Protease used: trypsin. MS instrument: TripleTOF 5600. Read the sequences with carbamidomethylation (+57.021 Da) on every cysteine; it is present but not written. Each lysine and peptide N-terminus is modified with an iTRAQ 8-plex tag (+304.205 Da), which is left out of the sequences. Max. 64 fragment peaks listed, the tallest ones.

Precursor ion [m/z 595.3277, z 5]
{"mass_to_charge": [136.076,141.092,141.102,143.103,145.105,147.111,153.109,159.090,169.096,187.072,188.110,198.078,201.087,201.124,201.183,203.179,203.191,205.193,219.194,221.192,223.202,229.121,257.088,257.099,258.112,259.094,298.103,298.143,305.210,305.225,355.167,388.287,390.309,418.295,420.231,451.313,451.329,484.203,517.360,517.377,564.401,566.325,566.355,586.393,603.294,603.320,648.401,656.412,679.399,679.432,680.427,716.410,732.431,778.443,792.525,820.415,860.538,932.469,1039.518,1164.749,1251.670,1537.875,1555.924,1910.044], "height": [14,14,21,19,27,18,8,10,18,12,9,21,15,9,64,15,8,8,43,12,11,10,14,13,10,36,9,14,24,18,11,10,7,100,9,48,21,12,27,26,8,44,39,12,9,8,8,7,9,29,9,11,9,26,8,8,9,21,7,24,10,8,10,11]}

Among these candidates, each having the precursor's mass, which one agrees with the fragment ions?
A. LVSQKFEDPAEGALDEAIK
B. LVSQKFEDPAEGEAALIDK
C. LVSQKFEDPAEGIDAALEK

B, which is LVSQKFEDPAEGEAALIDK.

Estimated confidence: secure, 99%
Fragment assignments:
- int AEG, 258.112
- int PAE, 298.143
- tag ion, 305.210
- a1, 390.309
- b1, 418.295
- y1, 451.313
- int PAEGE, 484.203
- b2, 517.360
- y2, 566.355
- b3-H2O, 586.393
- int SQK, 648.401
- b6(2+), 656.412
- y3, 679.432
- y3+i, 680.427
- b4, 732.431
- b8(2+), 778.443
- y4, 792.525
- b5, 1164.749
- b8-H2O, 1537.875
- b8, 1555.924
- b12, 1910.044